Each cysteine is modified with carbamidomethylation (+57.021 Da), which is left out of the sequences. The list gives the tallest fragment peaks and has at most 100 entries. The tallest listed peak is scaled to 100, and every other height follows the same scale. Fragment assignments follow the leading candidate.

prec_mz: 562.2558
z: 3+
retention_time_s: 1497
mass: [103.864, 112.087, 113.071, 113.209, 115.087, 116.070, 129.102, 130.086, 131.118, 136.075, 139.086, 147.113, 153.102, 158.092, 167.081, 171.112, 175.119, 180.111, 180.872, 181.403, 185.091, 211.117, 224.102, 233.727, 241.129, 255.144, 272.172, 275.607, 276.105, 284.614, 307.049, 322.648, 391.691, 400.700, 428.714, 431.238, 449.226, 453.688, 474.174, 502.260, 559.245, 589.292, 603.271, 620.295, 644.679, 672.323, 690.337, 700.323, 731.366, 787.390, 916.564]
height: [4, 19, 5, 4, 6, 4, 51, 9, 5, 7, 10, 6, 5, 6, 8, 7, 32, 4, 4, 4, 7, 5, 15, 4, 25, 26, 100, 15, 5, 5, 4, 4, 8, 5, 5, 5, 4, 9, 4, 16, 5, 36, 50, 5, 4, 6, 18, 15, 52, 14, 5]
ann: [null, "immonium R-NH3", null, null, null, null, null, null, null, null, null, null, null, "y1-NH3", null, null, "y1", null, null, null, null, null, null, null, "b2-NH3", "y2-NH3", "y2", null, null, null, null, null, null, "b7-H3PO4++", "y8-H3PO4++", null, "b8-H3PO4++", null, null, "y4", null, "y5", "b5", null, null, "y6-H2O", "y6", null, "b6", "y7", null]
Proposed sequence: TRETDKS(+79.97)PTSTEPR (prob. 99%)
Error: -0.6 ppm
Bond coverage: 8 of 13
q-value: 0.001
Protein's organism: Homo sapiens

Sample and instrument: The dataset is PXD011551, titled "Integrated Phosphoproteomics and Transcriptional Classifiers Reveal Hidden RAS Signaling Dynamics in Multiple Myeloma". This one is from Homo sapiens. The proteins underwent trypsin digestion. Data were collected with HCD fragmentation on Q Exactive Plus.